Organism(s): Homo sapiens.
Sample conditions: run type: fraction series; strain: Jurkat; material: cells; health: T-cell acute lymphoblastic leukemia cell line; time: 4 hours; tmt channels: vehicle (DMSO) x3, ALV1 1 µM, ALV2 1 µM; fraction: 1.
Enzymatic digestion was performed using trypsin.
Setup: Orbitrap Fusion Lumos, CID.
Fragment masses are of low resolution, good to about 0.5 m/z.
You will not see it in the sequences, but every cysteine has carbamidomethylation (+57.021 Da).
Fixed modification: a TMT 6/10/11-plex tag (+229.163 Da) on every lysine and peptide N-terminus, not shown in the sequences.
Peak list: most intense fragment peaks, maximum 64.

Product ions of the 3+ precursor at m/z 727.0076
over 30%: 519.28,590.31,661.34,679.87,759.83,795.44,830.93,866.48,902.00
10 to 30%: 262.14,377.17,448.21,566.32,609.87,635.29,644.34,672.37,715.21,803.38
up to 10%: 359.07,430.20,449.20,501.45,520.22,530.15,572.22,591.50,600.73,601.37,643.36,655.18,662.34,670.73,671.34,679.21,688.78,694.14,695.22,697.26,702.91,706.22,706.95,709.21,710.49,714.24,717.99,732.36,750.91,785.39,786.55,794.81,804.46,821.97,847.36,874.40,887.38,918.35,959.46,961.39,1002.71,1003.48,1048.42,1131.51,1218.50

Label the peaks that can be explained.
y2 +SR at 262.14, y3 +D at 377.17, y4 +A at 448.21, y5 +A at 519.28, y6 +A at 590.31, y7 +A at 661.34, y8 +A at 732.36, y9 +A at 803.38, y10 +A at 874.40, y11 +S at 961.39, y12 +S at 1048.42, b5 at 601.37, b6 +A at 672.37, b8 +SQ at 887.38, b10 +DE at 1131.51, b10++ at 566.32, b11 +S at 1218.50, b11++ at 609.87, b13++ +SA at 688.78, b15++ +AA at 759.83, b16++ +A at 795.44, b17++ +A at 830.93, b18++ +A at 866.48, b19++ +A at 902.00, b20++ +D at 959.46, y3-H2O at 359.07, y4-H2O at 430.20, y6-H2O at 572.22, y7-H2O at 643.36, y9-H2O at 785.39, b11-H2O++ at 600.73, b13-H2O++ at 679.87, b15-H2O++ at 750.91, b17-H2O++ at 821.97, b14-H2O++ or y8-NH3 at 715.21, y4 iso1 at 449.20, y5 iso1 at 520.22, y6 iso1 at 591.50, y7 iso1 at 662.34, y9 iso1 at 804.46

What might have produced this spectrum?
* ADGGAASQDESSAAAAAAADSR (prob. 99%)

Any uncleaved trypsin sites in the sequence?
Missed cleavages: none.

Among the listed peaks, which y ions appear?
y2, y3, y4, y5, y6, y7, y8, y9, y10, y11 and y12.

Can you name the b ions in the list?
b5, b6, b8, b10, b11, b13, b15, b16, b17, b18, b19 and b20.